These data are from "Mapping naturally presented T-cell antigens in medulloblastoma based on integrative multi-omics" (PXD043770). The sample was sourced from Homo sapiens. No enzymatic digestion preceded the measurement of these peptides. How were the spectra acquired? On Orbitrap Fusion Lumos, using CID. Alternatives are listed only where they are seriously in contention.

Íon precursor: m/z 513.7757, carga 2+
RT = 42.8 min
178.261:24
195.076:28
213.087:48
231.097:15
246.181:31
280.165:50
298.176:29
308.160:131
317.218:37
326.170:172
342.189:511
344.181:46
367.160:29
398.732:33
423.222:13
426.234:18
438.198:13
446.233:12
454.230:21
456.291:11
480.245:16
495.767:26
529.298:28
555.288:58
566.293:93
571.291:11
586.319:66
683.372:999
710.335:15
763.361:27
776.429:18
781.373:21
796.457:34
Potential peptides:
  ETIPGPDAKV (confidence 99%)
Modifications: none | Elemental formula: C45H75N11O16 | Calculated monoisotopic mass: 1025.5393 Da | Precursor mass error: -2.4 ppm | Backbone bonds with an ion: 6 of 9 | Protein match: Ribonuclease H2 subunit C (RNASEH2C, Q8TDP1) | Residues: 135-144 | Species: Homo sapiens | Observed mass: 1025.537 Da | Residues whose order the peaks leave open: E1-T2, P6-D7, K9-V10
Fragment ions: 246.18: y2 | 317.22: y3 | 529.30: y5 | 586.32: y6 | 683.37: y7 | 342.19: y7²⁺ | 796.46: y8 | 398.73: y8²⁺ | 231.10: b2 | 344.18: b3 | 710.34: b7 | 781.37: b8 | 213.09: b2-H2O | 326.17: b3-H2O | 423.22: b4-H2O | 480.25: b5-H2O | 763.36: b8-H2O | 446.23: b9-H2O²⁺ | 367.16: int(PGPD) | 438.20: int(PGPDA) | 566.29: int(PGPDAK)